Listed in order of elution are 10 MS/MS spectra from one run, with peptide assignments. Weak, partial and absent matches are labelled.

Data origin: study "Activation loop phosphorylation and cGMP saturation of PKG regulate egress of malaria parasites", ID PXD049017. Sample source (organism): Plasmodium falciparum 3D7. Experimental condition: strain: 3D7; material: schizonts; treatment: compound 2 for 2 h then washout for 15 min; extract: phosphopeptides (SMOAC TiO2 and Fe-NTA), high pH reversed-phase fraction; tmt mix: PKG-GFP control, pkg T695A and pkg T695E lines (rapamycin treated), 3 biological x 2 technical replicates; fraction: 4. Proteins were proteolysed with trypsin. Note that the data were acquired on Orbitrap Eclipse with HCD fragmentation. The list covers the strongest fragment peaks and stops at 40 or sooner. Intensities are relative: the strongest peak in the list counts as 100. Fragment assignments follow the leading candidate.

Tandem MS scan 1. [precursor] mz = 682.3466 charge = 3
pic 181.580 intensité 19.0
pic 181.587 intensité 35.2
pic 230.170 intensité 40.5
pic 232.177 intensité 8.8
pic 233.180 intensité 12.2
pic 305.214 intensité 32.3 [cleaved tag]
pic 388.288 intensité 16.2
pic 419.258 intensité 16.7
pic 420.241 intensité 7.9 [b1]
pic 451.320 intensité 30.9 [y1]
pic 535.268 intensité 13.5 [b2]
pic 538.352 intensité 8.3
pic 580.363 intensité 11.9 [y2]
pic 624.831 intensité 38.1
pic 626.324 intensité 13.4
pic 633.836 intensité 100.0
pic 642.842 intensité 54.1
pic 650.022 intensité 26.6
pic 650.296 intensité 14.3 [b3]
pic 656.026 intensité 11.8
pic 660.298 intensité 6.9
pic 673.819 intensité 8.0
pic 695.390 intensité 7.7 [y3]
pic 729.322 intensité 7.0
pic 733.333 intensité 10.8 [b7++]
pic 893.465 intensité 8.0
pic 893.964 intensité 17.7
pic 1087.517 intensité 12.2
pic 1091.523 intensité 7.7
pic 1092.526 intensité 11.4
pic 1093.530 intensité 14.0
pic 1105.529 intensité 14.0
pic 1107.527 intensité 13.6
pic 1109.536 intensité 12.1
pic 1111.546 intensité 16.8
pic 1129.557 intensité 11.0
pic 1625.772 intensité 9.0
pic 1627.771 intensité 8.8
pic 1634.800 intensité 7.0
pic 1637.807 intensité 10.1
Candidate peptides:
* [+304.2071]-DDDT[+79.9663]SK[+304.2071]DEK[+304.2071]	0.50
* [+304.2071]-DDDTS[+79.9663]K[+304.2071]DEK[+304.2071]	0.40

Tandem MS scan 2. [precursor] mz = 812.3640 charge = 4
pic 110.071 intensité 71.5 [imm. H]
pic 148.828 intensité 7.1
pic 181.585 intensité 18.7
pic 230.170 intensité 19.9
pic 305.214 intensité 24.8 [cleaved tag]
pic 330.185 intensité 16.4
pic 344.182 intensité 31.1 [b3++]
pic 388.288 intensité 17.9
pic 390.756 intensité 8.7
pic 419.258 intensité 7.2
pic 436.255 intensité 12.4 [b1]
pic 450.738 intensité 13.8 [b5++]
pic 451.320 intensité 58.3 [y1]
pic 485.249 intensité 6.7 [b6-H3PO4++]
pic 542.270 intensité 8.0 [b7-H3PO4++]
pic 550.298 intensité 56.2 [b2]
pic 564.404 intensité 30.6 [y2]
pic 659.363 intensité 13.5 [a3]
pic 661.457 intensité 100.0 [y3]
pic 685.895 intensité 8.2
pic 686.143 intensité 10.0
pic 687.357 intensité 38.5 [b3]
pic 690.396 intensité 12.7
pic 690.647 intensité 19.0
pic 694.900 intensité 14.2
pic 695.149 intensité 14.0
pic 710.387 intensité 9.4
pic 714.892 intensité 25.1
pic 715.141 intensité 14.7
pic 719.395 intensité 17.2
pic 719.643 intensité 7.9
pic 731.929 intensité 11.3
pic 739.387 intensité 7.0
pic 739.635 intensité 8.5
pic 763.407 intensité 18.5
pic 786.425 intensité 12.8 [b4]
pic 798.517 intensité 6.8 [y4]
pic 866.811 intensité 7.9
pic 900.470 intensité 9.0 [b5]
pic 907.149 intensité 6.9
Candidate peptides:
* [+304.2071]-MNHVNS[+79.9663]NSS[+79.9663]NNNNDDNNVHPLK[+304.2071]	0.55
* [+304.2071]-MNHVNS[+79.9663]NS[+79.9663]SNNNNDDNNVHPLK[+304.2071]	0.40

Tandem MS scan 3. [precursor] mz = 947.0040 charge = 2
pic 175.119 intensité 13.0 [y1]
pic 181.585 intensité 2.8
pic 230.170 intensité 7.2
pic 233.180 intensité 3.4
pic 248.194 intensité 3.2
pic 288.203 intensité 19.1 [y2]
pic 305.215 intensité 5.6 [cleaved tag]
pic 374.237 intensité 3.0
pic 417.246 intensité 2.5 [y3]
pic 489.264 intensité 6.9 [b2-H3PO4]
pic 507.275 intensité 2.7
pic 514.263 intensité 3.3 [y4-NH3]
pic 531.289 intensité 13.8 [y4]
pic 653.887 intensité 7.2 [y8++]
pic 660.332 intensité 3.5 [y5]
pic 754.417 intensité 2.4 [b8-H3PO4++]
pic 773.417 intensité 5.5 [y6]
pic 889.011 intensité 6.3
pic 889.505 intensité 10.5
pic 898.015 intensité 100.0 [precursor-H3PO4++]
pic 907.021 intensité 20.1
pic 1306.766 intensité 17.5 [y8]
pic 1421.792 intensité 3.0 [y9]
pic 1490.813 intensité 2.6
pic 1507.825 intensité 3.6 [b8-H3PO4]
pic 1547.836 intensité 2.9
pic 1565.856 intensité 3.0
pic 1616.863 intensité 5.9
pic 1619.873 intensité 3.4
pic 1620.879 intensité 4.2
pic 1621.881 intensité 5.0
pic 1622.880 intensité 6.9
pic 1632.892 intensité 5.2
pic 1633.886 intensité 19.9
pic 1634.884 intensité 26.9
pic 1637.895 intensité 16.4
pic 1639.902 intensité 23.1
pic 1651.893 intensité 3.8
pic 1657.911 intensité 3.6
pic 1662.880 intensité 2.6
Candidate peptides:
* [+304.2071]-S[+79.9663]DTK[+304.2071]LENEIR	0.99
Calculated monoisotopic mass: 1891.9902 Da
Precursor mass error: +1.7 ppm
Matched intensity: 51%
Residues the ladder does not order: T3-K4

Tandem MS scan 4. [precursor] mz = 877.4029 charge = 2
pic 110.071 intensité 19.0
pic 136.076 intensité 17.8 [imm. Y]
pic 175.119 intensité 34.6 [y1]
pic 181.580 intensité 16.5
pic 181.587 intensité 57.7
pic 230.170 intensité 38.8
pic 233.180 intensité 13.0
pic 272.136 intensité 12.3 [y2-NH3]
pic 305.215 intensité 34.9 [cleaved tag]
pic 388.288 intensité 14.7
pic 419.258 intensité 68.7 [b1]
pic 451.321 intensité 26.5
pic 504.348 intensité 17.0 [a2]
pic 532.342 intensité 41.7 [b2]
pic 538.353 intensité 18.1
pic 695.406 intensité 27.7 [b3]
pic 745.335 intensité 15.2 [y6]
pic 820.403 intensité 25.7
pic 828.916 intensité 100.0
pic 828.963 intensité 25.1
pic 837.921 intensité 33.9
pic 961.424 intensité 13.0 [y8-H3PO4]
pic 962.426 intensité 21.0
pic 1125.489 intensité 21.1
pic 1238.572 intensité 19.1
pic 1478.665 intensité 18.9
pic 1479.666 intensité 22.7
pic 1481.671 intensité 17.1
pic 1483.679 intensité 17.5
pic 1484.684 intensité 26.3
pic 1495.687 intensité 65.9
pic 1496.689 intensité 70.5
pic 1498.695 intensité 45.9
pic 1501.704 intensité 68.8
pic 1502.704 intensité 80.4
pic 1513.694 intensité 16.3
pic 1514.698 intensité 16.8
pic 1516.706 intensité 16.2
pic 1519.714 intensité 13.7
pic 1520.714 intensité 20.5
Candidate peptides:
* [+304.2071]-NLYFS[+79.9663]NNNNNR	0.99
Calculated monoisotopic mass: 1752.7906 Da
Precursor mass error: +0.4 ppm
Matched intensity: 23%
Residues the ladder does not order: F4-S5

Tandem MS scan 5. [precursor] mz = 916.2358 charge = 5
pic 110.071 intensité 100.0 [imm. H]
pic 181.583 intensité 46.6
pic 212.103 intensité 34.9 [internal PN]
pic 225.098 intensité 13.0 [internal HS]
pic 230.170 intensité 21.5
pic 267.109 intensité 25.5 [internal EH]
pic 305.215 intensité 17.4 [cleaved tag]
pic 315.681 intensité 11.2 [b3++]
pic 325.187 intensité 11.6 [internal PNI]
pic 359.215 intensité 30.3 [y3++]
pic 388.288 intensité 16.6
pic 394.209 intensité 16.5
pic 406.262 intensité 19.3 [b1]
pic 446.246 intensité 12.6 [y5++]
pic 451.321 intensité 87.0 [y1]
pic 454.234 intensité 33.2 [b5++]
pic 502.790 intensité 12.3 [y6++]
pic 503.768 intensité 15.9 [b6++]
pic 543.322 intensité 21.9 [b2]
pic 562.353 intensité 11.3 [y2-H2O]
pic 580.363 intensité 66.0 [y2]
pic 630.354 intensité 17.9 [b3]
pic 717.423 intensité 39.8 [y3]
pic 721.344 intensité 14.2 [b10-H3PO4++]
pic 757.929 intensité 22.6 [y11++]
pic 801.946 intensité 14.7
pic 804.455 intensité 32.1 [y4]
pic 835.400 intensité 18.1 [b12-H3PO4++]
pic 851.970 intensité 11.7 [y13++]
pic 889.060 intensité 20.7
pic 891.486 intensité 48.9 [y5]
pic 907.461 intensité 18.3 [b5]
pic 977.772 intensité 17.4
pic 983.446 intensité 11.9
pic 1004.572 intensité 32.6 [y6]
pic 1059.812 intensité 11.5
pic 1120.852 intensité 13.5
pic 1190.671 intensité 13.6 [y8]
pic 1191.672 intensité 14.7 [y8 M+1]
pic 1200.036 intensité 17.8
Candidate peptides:
* [+304.2071]-THSYNVNS[+79.9663]DHLDEQNNNEHELTSPNISVLSSHEK[+304.2071]	0.90
Calculated monoisotopic mass: 4576.1389 Da
Precursor mass error: +0.8 ppm
Matched intensity: 79%
Residues the ladder does not order: Y4-N5, N7-L21, T22-S23, P24-I26, S27-V28

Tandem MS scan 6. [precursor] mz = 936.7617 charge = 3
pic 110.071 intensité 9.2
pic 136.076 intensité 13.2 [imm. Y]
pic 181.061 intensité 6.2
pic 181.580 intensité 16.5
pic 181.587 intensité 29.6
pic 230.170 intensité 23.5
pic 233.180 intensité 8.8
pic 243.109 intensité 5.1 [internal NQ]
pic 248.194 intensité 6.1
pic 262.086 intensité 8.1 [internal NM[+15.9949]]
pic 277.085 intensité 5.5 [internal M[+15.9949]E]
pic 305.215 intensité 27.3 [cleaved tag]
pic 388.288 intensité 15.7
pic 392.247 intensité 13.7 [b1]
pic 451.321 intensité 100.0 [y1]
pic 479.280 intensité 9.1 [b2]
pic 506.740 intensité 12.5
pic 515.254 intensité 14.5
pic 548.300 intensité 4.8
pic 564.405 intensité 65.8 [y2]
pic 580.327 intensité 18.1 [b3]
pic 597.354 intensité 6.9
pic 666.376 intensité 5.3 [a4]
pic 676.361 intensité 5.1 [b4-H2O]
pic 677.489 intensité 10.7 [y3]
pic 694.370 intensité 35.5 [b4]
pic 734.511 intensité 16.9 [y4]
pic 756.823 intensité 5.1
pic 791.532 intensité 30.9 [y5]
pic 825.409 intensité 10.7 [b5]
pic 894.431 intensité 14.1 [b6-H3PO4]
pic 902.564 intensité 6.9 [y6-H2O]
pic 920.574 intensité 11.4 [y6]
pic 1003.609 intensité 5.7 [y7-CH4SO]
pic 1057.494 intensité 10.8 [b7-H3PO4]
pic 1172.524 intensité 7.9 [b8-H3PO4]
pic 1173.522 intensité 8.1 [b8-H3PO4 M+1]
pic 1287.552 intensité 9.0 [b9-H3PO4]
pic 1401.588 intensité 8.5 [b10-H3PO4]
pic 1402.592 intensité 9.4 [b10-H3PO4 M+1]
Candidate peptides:
* [+304.2071]-SSTNMS[+79.9663]YDDNQNM[+15.9949]EGGLLK[+304.2071]	0.99
Calculated monoisotopic mass: 2807.2640 Da
Precursor mass error: -0.3 ppm
Matched intensity: 75%
Residues the ladder does not order: S6-M13

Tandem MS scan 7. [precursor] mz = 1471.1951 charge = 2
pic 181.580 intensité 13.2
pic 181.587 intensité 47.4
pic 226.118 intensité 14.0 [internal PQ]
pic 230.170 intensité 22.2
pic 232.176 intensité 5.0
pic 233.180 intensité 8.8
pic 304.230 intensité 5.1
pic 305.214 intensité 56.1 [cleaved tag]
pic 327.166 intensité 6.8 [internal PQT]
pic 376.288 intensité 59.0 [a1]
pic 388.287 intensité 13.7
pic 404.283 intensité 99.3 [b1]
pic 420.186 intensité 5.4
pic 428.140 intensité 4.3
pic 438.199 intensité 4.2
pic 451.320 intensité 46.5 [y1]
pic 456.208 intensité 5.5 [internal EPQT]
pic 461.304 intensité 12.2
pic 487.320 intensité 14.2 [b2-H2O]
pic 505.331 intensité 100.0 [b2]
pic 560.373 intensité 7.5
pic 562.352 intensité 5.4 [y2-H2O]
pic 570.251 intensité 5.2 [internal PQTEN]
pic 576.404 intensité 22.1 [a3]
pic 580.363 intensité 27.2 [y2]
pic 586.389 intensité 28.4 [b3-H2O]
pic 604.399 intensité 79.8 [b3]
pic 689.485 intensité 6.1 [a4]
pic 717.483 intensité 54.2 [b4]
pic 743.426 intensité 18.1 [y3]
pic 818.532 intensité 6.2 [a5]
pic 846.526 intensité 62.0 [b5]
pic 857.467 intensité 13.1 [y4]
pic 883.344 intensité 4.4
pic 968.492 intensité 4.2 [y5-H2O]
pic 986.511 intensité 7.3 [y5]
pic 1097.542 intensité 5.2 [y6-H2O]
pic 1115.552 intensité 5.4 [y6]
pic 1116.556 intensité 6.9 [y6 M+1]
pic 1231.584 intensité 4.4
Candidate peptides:
* [+304.2071]-VTVLEPQTENS[+79.9663]EDEENYEK[+304.2071]	0.55
* [+304.2071]-VTVLEPQT[+79.9663]ENSEDEENYEK[+304.2071]	0.45

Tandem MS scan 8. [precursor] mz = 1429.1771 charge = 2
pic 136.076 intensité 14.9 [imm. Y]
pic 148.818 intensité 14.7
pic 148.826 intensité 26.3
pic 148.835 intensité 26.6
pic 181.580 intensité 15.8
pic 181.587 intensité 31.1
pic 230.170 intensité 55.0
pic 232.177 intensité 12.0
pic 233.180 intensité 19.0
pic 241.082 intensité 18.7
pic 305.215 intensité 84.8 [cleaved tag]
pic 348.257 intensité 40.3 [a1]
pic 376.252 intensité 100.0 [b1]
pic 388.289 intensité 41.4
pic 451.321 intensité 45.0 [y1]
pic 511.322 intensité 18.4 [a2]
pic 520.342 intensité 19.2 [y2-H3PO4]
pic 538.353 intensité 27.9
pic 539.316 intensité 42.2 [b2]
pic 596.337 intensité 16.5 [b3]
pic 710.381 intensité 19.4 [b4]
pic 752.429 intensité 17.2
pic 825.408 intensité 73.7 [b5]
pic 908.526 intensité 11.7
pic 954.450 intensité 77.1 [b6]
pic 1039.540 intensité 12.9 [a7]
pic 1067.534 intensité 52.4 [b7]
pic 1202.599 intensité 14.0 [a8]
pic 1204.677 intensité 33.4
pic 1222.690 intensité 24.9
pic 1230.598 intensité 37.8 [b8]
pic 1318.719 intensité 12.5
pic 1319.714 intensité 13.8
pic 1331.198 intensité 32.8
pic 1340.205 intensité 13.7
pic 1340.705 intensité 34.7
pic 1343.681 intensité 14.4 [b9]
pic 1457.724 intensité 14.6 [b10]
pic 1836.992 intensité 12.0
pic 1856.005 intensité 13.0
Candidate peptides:
* [+304.2071]-AYGNDELYLNPAQRS[+79.9663]YS[+79.9663]K[+304.2071]	0.50
* [+304.2071]-AYGNDELYLNPAQRS[+79.9663]Y[+79.9663]SK[+304.2071]	0.40
* [+304.2071]-AYGNDELYLNPAQRSY[+79.9663]S[+79.9663]K[+304.2071]	0.10

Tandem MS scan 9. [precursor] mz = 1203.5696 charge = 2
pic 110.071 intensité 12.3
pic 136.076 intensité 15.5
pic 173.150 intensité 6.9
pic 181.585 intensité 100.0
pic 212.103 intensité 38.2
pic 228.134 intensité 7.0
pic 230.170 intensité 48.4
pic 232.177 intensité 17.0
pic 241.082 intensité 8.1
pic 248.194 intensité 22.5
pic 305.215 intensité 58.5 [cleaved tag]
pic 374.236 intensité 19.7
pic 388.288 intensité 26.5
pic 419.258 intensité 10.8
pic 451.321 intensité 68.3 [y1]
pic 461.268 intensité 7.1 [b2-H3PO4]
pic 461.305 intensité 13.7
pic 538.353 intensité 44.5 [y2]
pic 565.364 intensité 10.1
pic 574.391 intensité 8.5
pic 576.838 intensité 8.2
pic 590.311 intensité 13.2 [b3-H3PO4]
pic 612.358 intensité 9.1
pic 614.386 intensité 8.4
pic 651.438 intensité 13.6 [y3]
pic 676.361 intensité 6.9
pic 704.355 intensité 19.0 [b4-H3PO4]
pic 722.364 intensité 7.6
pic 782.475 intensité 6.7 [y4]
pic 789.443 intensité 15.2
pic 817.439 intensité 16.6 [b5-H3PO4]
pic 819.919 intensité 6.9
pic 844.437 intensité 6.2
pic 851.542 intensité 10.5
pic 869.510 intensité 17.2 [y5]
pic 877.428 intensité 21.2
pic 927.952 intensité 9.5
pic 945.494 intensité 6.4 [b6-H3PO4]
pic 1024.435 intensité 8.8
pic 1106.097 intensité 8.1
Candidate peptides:
* [+304.2071]-S[+79.9663]SENIQS[+79.9663]NNVSMISK[+304.2071]	0.85
* [+304.2071]-SS[+79.9663]ENIQS[+79.9663]NNVSMISK[+304.2071]	0.10
Calculated monoisotopic mass: 2405.1196 Da
Precursor mass error: +2.1 ppm
Matched intensity: 36%
Residues the ladder does not order: S1-V10

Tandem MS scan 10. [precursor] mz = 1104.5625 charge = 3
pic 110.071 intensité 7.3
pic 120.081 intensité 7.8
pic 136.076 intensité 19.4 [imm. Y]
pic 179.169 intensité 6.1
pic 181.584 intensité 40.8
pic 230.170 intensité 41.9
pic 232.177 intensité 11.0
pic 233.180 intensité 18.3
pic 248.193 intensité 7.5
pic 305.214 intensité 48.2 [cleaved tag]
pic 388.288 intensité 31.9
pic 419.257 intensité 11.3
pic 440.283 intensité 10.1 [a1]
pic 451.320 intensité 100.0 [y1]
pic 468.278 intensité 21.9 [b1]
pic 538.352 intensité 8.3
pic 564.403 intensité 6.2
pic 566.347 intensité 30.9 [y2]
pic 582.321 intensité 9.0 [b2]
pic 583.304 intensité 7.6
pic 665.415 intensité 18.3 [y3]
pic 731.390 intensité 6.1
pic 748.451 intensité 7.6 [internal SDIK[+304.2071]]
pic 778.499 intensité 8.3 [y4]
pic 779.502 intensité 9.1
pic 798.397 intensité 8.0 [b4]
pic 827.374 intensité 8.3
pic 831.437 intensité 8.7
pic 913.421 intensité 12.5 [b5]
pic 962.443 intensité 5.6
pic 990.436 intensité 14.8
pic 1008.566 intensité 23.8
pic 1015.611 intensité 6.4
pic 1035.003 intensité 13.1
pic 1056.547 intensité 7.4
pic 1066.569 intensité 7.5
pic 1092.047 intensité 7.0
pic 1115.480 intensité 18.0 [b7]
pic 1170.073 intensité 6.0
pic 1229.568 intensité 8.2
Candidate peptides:
* [+304.2071]-YNTDDSDIK[+304.2071]YEDIS[+79.9663]SVIVDK[+304.2071]	0.45
* [+304.2071]-YNTDDSDIK[+304.2071]YEDISS[+79.9663]VIVDK[+304.2071]	0.30
* [+304.2071]-YNTDDSDIK[+304.2071]Y[+79.9663]EDISSVIVDK[+304.2071]	0.15